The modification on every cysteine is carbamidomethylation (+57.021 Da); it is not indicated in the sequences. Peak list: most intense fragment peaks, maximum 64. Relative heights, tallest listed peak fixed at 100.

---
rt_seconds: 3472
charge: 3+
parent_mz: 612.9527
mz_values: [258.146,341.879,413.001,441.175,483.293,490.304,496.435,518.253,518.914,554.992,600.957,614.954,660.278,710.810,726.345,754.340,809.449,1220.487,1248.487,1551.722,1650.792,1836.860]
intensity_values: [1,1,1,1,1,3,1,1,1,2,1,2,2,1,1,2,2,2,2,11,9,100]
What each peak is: a3 (258.146), y4 (490.304), y7 (809.449), b11 (1248.487), y13 (1551.722), y14 (1650.792), p (1836.860)
Peptide: ADVPLSEMFGYVTTLR with a calcium ion in place of two protons (+37.947 Da) (unlocalised)
Probability: 0.40
Precursor neutral mass: 1835.836 Da

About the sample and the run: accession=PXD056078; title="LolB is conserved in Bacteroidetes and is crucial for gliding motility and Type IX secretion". The sample comes from Flavobacterium johnsoniae. The sample was digested using trypsin. The instrument in this experiment was timsTOF Pro.